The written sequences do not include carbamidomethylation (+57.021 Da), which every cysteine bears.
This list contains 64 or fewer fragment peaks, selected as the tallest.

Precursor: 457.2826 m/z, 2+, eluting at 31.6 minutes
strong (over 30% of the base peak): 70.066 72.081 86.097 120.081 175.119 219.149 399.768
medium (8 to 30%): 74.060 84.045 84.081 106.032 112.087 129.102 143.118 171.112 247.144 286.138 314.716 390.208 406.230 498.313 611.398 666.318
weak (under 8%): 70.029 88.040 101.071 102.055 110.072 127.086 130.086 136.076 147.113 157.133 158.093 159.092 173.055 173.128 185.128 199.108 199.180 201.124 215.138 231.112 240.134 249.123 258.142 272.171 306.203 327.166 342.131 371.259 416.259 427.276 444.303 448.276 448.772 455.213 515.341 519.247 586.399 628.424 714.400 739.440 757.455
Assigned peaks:
- y1+, 175.119
- y3+, 444.303
- y4+, 515.341
- y5+, 628.424
- y5++, 314.716
- y6++, 371.259
- y7++, 399.768
- b2+, 173.055
- b3+, 286.138
- b7+, 739.440
- y1-NH3+, 158.093
- y3-NH3+, 427.276
- y4-NH3+, 498.313
- y5-NH3+, 611.398
- y5-NH3++, 306.203
- a1+, 88.040
- a3+, 258.142
- p-H2O++, 448.276
- p-NH3++, 448.772
- internal GI-CO, 143.118
- internal LA-CO, 157.133
- internal GI, 171.112
- internal LA, 185.128
- imm L/I, 86.097
- imm R-NH3, 112.087
Interpretation: DGILALRR, almost certain, 99%
Mods: none | Monoisotopic mass: 912.5505 Da | Share of listed intensity explained: 47% | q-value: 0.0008 | Protein: Putative TCP-1 chaperonin (TGGT1_318410, A0A125YLR7) | Protein's organism: Toxoplasma gondii | Order not fixed by the main ion series: L6-R7

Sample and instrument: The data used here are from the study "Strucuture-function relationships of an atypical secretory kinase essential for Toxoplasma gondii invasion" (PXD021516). Source organism: Toxoplasma gondii GT1. The proteins underwent trypsin digestion. Which instrument? Q Exactive Plus.